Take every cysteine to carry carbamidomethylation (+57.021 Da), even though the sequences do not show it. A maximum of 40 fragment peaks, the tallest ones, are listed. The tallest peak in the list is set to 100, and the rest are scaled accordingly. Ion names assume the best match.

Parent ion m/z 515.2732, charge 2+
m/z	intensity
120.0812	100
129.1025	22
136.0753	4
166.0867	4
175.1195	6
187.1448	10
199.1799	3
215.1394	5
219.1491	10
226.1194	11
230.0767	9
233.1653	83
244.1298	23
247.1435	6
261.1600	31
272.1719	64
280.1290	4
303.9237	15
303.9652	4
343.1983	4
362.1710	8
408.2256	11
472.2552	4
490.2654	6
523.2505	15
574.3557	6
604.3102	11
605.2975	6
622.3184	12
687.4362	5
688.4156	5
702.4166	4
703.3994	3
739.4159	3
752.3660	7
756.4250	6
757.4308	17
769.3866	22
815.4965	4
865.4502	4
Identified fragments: y1 166.0867, y2 280.1290, y4 523.2505, y6 769.3866, b2 261.1600, b3 408.2256, b5 622.3184, y5-NH3 605.2975, y6-NH3 752.3660, y7-NH3 865.4502, b5-H2O 604.3102, a2 233.1653, int FV-CO 219.1491, int DK 244.1298, int FV 247.1435, int VDK 343.1983, int FVD 362.1710, int FVDK 490.2654, imm. F 120.0812
Interpretation: FLFVDKNF - 0.99
Chemical formula: C52H72N10O12 | Precursor mass error: -1.2 ppm | Explained intensity: 64% | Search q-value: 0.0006 | Source protein: Myosin-11 (Myh11, O08638) | Location: 13-20 | Organism: Mus musculus

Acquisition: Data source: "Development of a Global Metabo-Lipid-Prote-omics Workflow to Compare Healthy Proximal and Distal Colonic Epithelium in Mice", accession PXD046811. The sample was prepared from Mus musculus. The sample: genotype: wild type; health: healthy. Protease used: trypsin. Run on Q Exactive HF-X, fragmented with HCD.